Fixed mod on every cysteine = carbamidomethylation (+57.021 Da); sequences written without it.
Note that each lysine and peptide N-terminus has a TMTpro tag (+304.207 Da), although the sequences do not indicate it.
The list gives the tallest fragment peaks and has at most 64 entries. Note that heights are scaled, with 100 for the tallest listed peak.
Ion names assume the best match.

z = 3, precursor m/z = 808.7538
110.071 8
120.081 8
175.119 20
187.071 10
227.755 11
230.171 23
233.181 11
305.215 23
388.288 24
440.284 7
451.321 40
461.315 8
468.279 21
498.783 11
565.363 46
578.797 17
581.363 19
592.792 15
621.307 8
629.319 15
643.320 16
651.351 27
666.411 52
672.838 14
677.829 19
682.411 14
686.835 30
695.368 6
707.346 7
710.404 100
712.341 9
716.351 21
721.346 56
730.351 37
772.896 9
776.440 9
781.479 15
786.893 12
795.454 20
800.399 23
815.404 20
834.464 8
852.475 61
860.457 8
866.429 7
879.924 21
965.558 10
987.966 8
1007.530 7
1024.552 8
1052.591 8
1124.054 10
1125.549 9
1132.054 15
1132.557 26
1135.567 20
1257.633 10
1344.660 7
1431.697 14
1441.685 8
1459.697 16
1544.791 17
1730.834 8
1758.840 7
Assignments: y1 451.321, y2 565.363, y3 666.411, y4 795.454, y5 852.475, y6 965.558, y7 1052.591, b1 461.315, b3 776.440, b5 1024.552, b6^2+ 592.792, b7^2+ 643.320, b8^2+ 686.835, b9 1459.697, b9^2+ 730.351, b10^2+ 786.893, b11^2+ 815.404, b12 1758.840, b12^2+ 879.924, y5-H2O 834.464, b4-NH3 860.457, b5-NH3 1007.530, b8-H2O^2+ 677.829, b9-H2O 1441.685, b9-H2O^2+ 721.346, a9 1431.697, int(GE) 187.071, imm. F 120.081, tag ion 305.215
Candidates, best first: {"RWETFCTSSLGETNK": "99%"}
Formula: C93[13C]14H168N24[15N]4O33S; Calculated mass: 2423.2400 Da; Intensity explained: 51%; Bond coverage: 12 of 14; From protein: Serine/threonine-protein phosphatase 6 regulatory subunit 3 (PPP6R3, Q5H9R7); Taxon: Homo sapiens; Residues whose order the peaks leave open: W2-E3, T4-F5

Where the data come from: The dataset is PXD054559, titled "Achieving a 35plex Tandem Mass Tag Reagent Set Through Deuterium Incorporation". The sample was taken from Homo sapiens. Sample conditions: material: cells. The digesting enzyme was trypsin. Precursor fragmentation: HCD.